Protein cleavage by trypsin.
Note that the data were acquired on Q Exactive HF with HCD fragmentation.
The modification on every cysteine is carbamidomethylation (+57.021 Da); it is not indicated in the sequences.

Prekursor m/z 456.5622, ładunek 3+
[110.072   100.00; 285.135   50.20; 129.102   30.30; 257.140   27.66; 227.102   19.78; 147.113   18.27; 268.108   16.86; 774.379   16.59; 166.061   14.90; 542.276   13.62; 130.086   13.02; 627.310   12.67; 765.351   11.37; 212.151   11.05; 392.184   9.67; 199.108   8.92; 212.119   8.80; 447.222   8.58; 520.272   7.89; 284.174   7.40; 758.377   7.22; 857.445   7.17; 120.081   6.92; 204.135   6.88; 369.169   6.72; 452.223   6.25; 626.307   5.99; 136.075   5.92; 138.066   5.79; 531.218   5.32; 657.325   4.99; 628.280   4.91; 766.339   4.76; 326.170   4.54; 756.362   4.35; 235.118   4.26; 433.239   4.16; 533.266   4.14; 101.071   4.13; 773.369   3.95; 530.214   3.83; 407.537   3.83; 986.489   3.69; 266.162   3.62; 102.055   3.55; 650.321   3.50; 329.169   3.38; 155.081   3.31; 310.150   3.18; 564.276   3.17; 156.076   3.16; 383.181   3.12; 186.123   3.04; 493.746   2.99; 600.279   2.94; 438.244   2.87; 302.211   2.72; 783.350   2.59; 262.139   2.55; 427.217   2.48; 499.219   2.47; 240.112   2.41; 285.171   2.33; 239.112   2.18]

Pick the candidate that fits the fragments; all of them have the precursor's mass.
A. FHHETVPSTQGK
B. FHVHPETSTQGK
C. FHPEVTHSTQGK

Candidate C, FHPEVTHSTQGK. b and y ions that find a matching peak: 6 for A, 6 for B and 12 for C.

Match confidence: 0.99
Fragment ions: 101.071 Q immonium; 102.055 E immonium; 110.072 H immonium; 120.081 F immonium; 129.102 y1-H2O; 130.086 y1-NH3; 147.113 y1; 186.123 y2-H2O; 199.108 PE-CO internal; 204.135 y2; 227.102 PE internal; 235.118 HP internal; 239.112 TH internal; 257.140 a2; 285.135 b2; 326.170 PEV internal; 329.169 y6(2+); 407.537 y11(3+); 427.217 PEVT internal; 433.239 y4; 493.746 y9(2+); 520.272 y5; 533.266 y10-H2O(2+); 542.276 y10(2+); 564.276 PEVTH internal; 657.325 y6; 758.377 y7; 857.445 y8; 986.489 y9